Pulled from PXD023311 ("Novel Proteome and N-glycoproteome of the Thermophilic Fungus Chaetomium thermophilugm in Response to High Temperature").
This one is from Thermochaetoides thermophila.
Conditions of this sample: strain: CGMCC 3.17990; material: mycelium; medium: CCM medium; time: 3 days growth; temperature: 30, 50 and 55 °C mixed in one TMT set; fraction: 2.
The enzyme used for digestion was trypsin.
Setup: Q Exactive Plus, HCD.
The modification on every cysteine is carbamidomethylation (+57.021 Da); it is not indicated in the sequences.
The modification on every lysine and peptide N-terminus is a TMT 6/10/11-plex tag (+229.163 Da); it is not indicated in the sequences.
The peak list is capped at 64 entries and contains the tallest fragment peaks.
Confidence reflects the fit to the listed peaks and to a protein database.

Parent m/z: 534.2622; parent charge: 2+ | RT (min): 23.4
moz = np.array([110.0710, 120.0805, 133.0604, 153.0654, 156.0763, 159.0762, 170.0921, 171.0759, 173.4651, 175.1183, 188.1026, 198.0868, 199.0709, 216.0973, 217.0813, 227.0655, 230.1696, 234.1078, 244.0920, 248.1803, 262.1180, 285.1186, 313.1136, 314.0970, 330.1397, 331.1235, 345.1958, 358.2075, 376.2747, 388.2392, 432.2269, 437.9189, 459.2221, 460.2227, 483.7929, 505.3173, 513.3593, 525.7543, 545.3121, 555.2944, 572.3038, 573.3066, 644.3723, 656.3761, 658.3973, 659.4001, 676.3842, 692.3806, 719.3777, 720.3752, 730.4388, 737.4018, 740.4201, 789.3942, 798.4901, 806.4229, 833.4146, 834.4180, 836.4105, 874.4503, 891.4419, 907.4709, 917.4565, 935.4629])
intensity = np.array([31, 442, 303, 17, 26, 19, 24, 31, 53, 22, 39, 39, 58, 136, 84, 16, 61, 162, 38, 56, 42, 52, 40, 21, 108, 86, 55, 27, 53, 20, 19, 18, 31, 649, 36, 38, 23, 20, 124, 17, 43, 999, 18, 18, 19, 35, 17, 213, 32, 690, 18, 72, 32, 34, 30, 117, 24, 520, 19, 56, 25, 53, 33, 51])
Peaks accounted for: 133.0604 y1, 234.1078 y2, 345.1958 b1, 460.2227 b2, 573.3066 b3, 720.3752 b4, 834.4180 b5, 935.4629 b6, 216.0973 y2-H2O, 217.0813 y2-NH3, 330.1397 y3-H2O, 331.1235 y3-NH3, 555.2944 b3-H2O, 917.4565 b6-H2O, 432.2269 a2, 545.3121 a3, 692.3806 a4, 806.4229 a5, 907.4709 a6, 525.7543 p-NH3²⁺, 262.1180 internal FN, 120.0805 imm(F), 230.1696 whole tag
Ranked matches: {"DDLFNTN": "99%"}
PTMs: only the fixed ones; Calculated mass: 1066.5134 Da; Explained intensity: 79%; Cleavages seen: 6 of 6; From protein: Malate dehydrogenase (CTHT_0032190, G0S4Z3); Protein positions: 107-113; Organism: Chaetomium thermophilum; Neutral mass: 1066.510 Da; Termini: one end was not made by the enzyme